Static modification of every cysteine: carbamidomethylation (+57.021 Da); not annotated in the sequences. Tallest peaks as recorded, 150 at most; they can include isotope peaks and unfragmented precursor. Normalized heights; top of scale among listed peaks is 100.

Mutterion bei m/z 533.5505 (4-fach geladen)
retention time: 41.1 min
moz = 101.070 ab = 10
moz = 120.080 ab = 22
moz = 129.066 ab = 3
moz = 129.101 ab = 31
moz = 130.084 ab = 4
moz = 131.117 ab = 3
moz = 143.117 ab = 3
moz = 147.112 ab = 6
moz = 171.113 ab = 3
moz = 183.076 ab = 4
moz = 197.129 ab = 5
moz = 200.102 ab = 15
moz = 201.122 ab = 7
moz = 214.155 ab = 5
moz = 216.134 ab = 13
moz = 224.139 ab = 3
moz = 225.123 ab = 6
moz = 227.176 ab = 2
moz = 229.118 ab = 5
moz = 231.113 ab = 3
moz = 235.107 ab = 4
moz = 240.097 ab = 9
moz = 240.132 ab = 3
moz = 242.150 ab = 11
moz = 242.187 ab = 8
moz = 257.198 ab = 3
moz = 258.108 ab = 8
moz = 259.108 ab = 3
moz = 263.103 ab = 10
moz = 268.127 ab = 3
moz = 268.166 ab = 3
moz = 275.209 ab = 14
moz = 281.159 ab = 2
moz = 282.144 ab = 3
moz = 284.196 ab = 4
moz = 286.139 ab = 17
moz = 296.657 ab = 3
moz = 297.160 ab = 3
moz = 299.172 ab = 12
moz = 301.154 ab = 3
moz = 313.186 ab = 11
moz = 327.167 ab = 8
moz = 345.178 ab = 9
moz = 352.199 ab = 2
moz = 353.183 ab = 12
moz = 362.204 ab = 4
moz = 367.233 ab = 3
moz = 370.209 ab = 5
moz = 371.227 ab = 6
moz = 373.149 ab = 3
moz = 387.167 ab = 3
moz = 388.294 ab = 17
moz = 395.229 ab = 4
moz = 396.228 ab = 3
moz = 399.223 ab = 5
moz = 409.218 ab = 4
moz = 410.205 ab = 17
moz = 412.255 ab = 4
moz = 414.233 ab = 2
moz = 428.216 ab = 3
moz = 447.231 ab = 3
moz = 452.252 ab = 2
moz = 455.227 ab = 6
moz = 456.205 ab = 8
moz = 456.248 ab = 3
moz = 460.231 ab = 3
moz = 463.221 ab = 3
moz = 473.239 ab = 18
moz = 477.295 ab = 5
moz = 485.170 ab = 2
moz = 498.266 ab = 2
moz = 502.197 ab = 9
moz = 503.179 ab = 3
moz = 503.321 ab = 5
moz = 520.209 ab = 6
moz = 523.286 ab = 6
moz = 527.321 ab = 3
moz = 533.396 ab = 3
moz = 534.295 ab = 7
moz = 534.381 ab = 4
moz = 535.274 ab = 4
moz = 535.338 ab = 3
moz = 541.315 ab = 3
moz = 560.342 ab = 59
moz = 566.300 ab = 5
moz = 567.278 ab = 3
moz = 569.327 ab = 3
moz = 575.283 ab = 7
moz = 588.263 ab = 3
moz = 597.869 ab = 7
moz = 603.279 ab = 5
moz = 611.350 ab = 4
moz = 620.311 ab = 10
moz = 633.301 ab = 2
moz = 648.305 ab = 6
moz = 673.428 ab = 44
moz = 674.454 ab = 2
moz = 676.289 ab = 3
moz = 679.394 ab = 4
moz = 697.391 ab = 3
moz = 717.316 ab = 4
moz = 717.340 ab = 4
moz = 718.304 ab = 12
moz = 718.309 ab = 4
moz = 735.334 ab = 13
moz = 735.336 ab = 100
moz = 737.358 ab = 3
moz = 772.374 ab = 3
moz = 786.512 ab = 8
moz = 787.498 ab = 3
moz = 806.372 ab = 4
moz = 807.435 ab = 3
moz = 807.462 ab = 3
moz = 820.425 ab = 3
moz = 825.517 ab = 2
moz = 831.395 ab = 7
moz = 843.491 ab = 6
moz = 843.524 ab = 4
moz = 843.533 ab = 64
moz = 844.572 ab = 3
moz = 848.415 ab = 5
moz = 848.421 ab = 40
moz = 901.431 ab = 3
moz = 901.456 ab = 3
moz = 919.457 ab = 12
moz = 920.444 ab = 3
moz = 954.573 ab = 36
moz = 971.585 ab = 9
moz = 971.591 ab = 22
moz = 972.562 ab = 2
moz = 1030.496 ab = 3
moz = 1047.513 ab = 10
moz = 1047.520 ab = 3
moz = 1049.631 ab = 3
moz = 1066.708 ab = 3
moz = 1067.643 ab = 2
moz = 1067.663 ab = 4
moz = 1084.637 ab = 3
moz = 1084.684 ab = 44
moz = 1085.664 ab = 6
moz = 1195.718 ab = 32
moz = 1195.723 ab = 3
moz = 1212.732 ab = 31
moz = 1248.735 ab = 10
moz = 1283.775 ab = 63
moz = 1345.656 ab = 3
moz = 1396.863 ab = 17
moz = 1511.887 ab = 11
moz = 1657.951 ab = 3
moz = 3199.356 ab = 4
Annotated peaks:
y(1) 147.112
y(2) 275.209
y(3) 388.294
y(4) 503.321
y(5) 560.342
y(6) 673.428
y(7) 786.512
y(8) 843.533
y(9) 971.591
y(10) 1084.684
y(11) 1212.732
y(12) 1283.775
y(13) 1396.863
y(14) 1511.887
b(2) 216.134
b(3) 345.178
b(4) 473.239
b(5) 620.311
b(6) 735.334
b(7) 848.415
b(8) 919.457
b(8)^2 460.231
b(9) 1047.513
y(1)-18 129.101
y(2)-18 257.198
y(8)-18 825.517
y(9)-17 954.573
y(9)-18^2 477.295
y(10)-17 1067.643
y(11)-17 1195.718
y(11)-18^2 597.869
b(3)-18 327.167
b(4)-18 455.227
b(5)-17 603.279
b(6)-18 717.316
b(6)-17 718.304
b(7)-17 831.395
b(9)-17 1030.496
a(7) 820.425
int. GL-28 143.117
int. GL 171.113
int. AQ 200.102
int. DI-28 201.122
int. QL-28 214.155
int. LL 227.176
int. DI 229.118
int. FD-28 235.107
int. EQ-18 240.097
int. QL 242.150
int. LK 242.187
int. EQ 258.108
int. FD 263.103
int. GLL 284.196
int. LGD 286.139
int. LQG 299.172
int. IAQ 313.186
int. QLQ 370.209
int. LLGD 399.223
int. LQGL 412.255
int. GDLK 414.233
int. DIAQ 428.216
int. EQFD 520.209
imm Q 101.070
imm F 120.080
Candidates, best first:
  SKEQFDIAQLQGLLGDLKK: 99%
Mods: none; Monoisotopic mass: 2130.1685 Da; Intensity explained: 64%; Bond coverage: 17 of 18; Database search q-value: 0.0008; Order taken from the database: S1-K2

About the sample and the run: In terms of species, the sample is from Schistosoma haematobium. Experimental condition: strain: Egyptian strain. Protease used: trypsin. Recorded on TripleTOF 5600.